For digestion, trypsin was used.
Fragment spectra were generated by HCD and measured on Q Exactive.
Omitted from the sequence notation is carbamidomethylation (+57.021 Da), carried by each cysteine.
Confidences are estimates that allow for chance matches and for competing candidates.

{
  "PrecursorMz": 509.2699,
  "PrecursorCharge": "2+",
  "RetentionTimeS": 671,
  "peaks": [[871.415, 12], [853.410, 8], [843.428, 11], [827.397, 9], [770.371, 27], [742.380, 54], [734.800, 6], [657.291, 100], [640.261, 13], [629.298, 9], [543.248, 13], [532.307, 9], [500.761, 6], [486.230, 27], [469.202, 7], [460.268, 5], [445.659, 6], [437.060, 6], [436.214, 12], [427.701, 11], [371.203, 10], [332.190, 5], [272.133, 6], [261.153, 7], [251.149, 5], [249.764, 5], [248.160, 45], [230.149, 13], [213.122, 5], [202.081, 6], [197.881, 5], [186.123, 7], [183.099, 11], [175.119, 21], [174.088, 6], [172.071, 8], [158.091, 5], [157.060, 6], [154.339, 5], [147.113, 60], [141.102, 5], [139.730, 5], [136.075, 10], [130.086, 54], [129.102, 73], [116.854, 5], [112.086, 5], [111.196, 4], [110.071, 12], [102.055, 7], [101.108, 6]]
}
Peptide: RDVDGNITK [99%]
Modifications: none; Elemental formula: C41H72N14O16; Monoisotopic mass: 1016.5251 Da; Precursor error: +0.2 ppm; Bonds covered: 7 of 8; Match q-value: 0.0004
Peak identities: 101.108 = imm K | 112.086 = imm R-NH3 | 129.102 = y(1)-H2O | 130.086 = y(1)-NH3 | 147.113 = y(1) | 172.071 = internal GN | 230.149 = y(2)-H2O | 248.160 = y(2) | 272.133 = b(2) | 371.203 = b(3) | 427.701 = b(8)-NH3++ | 436.214 = b(8)++ | 469.202 = b(4)-NH3 | 486.230 = b(4) | 500.761 = parent-NH3++ | 532.307 = y(5) | 543.248 = b(5) | 629.298 = a(6) | 640.261 = b(6)-NH3 | 657.291 = b(6) | 742.380 = a(7) | 770.371 = b(7) | 843.428 = y(8)-H2O | 853.410 = b(8)-H2O | 871.415 = b(8)